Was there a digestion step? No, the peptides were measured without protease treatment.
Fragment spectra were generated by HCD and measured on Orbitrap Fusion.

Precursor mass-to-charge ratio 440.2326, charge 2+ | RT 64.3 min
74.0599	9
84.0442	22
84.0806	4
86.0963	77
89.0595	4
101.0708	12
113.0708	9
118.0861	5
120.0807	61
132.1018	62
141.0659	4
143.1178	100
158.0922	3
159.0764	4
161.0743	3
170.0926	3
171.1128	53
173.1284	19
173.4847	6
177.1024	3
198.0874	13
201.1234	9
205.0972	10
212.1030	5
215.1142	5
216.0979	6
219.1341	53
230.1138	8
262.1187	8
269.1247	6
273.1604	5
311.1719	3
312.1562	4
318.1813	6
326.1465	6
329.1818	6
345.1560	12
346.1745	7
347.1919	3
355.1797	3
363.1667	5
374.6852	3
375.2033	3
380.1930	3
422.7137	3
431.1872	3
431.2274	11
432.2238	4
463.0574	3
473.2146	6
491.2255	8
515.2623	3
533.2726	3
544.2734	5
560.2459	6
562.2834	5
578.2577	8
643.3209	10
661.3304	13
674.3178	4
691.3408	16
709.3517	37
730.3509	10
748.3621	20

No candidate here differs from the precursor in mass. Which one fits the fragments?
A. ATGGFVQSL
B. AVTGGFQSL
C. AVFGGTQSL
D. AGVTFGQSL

Selected: C, AVFGGTQSL. Matching b and y ions: 7 for A, 9 for B, 12 for C and 7 for D.

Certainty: very high, 99%
Ion assignments: imm. T 74.0599, imm. Q-NH3 84.0442, imm. L/I 86.0963, imm. Q 101.0708, imm. F 120.0807, y1 132.1018, int GT-H2O 141.0659, a2 143.1178, int GT 159.0764, b2 171.1128, int FG-CO 177.1024, int QS-H2O 198.0874, y2-H2O 201.1234, int FG 205.0972, int TQ-H2O 212.1030, int QS 216.0979, y2 219.1341, int TQ 230.1138, int FGG 262.1187, b3 318.1813, y3-H2O 329.1818, y3 347.1919, int FGGT 363.1667, b4 375.2033, parent-H2O²⁺ 431.2274, b5 432.2238, b6-H2O 515.2623, b6 533.2726, y6-H2O 544.2734, y6 562.2834, b7-H2O 643.3209, b7 661.3304, y7-H2O 691.3408, y7 709.3517, b8-H2O 730.3509, b8 748.3621